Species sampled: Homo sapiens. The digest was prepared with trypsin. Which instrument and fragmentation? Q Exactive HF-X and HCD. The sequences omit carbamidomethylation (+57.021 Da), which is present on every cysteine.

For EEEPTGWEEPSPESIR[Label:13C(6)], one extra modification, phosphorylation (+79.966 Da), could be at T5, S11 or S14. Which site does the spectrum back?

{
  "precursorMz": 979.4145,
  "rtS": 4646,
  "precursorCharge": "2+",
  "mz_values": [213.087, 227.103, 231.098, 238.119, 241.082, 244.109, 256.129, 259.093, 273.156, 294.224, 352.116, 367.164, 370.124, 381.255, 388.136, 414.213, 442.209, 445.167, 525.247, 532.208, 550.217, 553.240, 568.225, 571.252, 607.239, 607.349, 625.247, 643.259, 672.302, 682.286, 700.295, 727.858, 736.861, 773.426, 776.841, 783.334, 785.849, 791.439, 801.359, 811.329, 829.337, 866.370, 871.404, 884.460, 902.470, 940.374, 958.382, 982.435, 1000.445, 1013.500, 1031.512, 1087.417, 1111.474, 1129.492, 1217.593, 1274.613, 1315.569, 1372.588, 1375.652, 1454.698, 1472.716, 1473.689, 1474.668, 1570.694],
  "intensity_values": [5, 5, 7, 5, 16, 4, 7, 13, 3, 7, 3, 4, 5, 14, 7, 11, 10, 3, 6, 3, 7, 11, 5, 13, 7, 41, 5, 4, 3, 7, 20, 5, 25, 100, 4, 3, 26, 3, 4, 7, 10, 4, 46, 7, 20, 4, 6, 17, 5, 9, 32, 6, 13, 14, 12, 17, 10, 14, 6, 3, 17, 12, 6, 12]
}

Putting the modification on S11 matches y3 at 381.255 and y5 at 607.349; putting it on S14 does not. Agreement with y7 at 871.404, y9 at 1129.492 and y11 at 1372.588 is found for S11 but not for T5. The modification lies on S11, hence EEEPTGWEEPS[Phospho]PESIR[Label:13C(6)].

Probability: 0.99
Matched peaks:
internal-EP: 227.103
a2: 231.098
internal-PTG-H2O: 238.119
b2-H2O: 241.082
internal-GW: 244.109
internal-PTG: 256.129
b2: 259.093
y2: 294.224
b3-H2O: 370.124
y3: 381.255
b3: 388.136
internal-PTGW: 442.209
b5-H2O: 568.225
internal-PTGWE: 571.252
y5: 607.349
b6-H2O: 625.247
b6: 643.259
internal-PTGWEE: 700.295
y13-H3PO4++: 736.861
y7-H3PO4: 773.426
y13-H2O++: 776.841
y13++: 785.849
b7-H2O: 811.329
b7: 829.337
y7: 871.404
y8-H3PO4: 902.470
b8-H2O: 940.374
b8: 958.382
y8-H2O: 982.435
y8: 1000.445
y9-H3PO4: 1031.512
b9: 1087.417
y9-H2O: 1111.474
y9: 1129.492
y10-H3PO4: 1217.593
y11-H3PO4: 1274.613
y10: 1315.569
y11: 1372.588
y12-H3PO4: 1375.652
y13-H3PO4: 1472.716
y13: 1570.694